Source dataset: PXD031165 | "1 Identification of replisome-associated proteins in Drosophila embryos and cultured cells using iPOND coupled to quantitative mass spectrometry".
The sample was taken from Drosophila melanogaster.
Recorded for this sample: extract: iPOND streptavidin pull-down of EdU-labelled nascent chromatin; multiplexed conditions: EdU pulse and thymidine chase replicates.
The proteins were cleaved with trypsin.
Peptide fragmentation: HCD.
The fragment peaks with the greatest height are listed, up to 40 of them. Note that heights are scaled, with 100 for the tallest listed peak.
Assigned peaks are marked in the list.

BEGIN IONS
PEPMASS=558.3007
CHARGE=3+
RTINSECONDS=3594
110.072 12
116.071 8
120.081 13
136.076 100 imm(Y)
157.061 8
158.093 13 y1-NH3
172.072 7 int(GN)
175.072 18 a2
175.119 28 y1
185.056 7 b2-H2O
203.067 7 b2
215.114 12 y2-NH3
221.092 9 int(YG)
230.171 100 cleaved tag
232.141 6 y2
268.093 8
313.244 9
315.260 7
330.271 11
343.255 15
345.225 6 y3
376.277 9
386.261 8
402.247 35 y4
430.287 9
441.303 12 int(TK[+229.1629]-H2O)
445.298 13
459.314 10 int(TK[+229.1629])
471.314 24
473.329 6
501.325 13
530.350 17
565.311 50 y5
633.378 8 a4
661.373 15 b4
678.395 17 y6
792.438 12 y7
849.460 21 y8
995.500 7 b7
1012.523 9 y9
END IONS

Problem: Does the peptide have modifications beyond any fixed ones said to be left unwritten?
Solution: Yes, this peptide carries a TMT 6/10/11-plex tag on K4.

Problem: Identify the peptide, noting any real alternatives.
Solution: DSTK[+229.1629]YGNLYGLGR - almost certain, 99%